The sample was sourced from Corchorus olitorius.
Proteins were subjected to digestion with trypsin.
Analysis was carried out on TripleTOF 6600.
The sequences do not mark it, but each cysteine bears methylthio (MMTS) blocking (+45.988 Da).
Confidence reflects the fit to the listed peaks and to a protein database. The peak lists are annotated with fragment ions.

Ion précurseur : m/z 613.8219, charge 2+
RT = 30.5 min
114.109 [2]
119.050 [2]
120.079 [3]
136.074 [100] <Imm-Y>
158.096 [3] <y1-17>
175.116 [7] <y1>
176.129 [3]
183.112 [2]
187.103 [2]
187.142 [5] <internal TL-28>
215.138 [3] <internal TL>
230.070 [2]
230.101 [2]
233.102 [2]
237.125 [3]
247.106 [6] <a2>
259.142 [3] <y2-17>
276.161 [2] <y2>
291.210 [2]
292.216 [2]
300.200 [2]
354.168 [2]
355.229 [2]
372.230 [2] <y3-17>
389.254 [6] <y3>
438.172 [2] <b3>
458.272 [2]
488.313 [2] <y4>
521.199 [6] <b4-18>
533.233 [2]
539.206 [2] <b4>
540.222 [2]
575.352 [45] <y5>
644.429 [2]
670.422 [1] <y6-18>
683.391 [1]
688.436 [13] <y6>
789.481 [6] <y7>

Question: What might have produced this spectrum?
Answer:
1) [Gln->pyro-Glu]-QYYTLSVLTR	99%

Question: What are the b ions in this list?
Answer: b3 and b4.

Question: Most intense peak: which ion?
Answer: It is Imm-Y at m/z 136.074: the immonium ion of tyrosine.